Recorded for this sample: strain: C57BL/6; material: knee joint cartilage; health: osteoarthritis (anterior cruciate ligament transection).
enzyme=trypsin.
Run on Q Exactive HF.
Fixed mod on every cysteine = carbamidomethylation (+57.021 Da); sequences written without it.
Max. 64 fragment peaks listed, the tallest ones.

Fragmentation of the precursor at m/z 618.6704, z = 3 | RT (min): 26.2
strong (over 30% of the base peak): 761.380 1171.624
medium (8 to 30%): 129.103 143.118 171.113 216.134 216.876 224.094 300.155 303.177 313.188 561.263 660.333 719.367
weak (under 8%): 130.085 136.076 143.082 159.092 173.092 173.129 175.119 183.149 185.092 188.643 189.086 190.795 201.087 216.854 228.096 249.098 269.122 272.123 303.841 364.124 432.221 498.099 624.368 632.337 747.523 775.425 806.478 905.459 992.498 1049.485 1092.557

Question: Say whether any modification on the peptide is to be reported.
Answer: No, none to report.

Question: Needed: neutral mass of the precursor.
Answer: 1852.989 Da, found by subtracting 1.00728 from the m/z and multiplying the difference by 3.

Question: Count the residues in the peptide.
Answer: Peptide length = 17 residues.

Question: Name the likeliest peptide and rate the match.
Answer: VAEAPSKPITVTVEEQR
Estimated confidence: 99%

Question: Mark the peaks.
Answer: y1 (175.119); y2 (303.177); y3 (432.221); y4 (561.263); y5 (660.333); y6 (761.380); y10 (1171.624); b2 (171.113); b3 (300.155); a2 (143.118); internal AE-CO (173.092); internal PS (185.092); internal AE (201.087); internal SK (216.134); internal AEA (272.123); internal PSK (313.188); internal PSKPIT (624.368)

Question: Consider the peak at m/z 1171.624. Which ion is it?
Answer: m/z 1171.624 is y10: the last 10 residues (PITVTVEEQR), charge 1+.